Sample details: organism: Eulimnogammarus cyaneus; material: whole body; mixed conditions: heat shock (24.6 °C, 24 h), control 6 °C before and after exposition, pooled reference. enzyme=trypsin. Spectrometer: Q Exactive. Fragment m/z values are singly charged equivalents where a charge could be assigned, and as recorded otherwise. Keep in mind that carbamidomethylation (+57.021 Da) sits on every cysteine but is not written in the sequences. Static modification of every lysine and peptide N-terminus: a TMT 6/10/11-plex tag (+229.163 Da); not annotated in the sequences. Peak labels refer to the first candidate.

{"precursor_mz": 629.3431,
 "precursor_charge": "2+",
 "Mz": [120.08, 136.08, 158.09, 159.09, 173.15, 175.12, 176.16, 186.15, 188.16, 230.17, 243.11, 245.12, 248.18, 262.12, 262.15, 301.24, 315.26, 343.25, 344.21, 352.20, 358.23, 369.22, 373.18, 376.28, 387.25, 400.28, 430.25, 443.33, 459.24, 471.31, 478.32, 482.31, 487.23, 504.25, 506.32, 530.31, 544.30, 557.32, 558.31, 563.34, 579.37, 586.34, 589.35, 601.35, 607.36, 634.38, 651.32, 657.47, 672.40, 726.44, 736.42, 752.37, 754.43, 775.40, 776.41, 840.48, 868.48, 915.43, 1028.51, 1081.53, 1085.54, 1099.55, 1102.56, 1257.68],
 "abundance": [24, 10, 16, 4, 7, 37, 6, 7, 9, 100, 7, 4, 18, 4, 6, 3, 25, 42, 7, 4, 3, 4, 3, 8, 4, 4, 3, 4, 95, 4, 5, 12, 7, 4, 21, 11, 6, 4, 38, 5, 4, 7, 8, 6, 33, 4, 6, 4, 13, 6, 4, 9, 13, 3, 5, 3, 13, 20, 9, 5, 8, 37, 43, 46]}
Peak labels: 175.12 y1 +R; 262.15 y2 +S; 504.25 y4 +NQ; 651.32 y5 +F; 752.37 y6 +T; 915.43 y7 +Y; 343.25 b1 +L; 506.32 b2 +Y; 607.36 b3 +T; 754.43 b4 +F; 868.48 b5 +N; 158.09 y1-NH3; 245.12 y2-NH3; 373.18 y3-NH3; 487.23 y4-NH3; 589.35 b3-H2O; 736.42 b4-H2O; 315.26 a1; 478.32 a2; 579.37 a3; 726.44 a4; 840.48 a5; 1257.68 precursor; 120.08 imm(F); 136.08 imm(Y); 230.17 cleaved tag
Best match: LYTFNQSR (probable)
PTMs: only the fixed ones
Explained intensity: 52%
Bond coverage: 7 of 7
Observed mass: 1256.672 Da